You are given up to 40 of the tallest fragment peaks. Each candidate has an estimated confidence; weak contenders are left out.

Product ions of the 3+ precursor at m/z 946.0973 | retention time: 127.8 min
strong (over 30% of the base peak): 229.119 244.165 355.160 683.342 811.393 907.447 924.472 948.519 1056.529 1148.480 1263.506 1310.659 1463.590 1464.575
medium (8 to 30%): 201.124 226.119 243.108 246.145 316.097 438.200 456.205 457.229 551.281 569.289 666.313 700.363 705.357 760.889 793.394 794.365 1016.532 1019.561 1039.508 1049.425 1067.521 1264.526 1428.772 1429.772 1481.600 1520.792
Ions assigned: 246.145 y2 +IN, 1056.529 y9, 229.119 b2 +VE, 1049.425 b10, 1148.480 b11 +V, 1263.506 b12 +D, 1481.600 b14 +MS, 1039.508 y9-17, 1463.590 b14-18, 1464.575 b14-17, 201.124 a2, 355.160 int PQE
Best match: VEMGTSSQNDVDMSWIPQETLNQIN (probable, 90%)
Formula: C118H186N32O45S2 | Precursor error: +0.3 ppm | Organism: Cricetulus griseus | Precursor neutral mass: 2835.270 Da

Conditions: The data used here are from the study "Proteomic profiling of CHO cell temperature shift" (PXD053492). Species of origin: Cricetulus griseus. Sample details: strain: CHO-K1 (monoclonal antibody producing); material: cells; medium: SFM-II; treatment: temperature shift to 31 °C. The sample was digested using trypsin. Acquisition: HCD on Orbitrap Eclipse.